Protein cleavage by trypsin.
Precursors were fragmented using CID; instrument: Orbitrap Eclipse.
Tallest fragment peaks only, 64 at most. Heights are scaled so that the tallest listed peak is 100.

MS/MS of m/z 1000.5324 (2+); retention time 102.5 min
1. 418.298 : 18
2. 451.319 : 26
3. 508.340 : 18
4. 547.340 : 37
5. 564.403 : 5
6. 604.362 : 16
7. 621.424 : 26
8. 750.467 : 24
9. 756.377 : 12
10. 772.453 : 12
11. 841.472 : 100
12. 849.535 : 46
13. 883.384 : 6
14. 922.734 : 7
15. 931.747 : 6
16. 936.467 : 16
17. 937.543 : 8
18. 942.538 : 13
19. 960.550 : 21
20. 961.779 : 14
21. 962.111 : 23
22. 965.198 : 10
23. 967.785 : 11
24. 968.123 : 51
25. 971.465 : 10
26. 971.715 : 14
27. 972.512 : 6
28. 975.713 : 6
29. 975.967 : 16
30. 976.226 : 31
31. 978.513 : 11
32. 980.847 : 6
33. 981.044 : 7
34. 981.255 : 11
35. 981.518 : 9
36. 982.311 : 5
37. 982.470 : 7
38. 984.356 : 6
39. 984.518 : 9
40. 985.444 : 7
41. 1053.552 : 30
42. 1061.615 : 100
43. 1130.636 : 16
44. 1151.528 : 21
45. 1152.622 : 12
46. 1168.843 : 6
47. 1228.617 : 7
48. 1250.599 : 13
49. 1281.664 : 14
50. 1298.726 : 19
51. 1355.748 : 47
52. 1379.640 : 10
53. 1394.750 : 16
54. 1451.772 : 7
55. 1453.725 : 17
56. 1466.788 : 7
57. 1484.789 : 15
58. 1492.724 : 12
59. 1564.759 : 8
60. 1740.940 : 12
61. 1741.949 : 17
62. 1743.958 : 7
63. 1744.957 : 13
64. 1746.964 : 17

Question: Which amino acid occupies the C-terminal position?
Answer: It is lysine (K).

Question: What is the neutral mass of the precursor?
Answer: Using (m/z − 1.00728) × 2, the mass is 1999.050 Da.

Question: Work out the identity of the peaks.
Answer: 841.472 -> b6-H3PO4, 1061.615 -> y7, 1355.748 -> y11-H3PO4, 849.535 -> y5, 547.340 -> b2, 1053.552 -> b8-H3PO4, 451.319 -> y1, 621.424 -> y3, 750.467 -> y4, 1151.528 -> b8, 1298.726 -> y10-H3PO4, 418.298 -> b1, 508.340 -> y2, 1453.725 -> y11, 1130.636 -> y8-H3PO4, 604.362 -> b3, 1394.750 -> b11-H3PO4, 1484.789 -> y12-H3PO4, 1281.664 -> b10-H3PO4, 1250.599 -> b9, 1152.622 -> b9-H3PO4, 772.453 -> b5, 1492.724 -> b11, 1379.640 -> b10, 1564.759 -> y12-H2O, 1451.772 -> b12-H3PO4, 1228.617 -> y8

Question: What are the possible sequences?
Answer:
* [TMTpro]-LEGPAS[Phospho]PDVELGK[TMTpro] (confidence 99%)

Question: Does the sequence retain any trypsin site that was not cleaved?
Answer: Missed sites: 0.

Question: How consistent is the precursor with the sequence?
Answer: The calculated m/z equals 1000.5335; accordingly, the error equals -1.1 ppm.

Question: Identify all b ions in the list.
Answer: b1, b2, b3, b5, b8, b9, b10 and b11.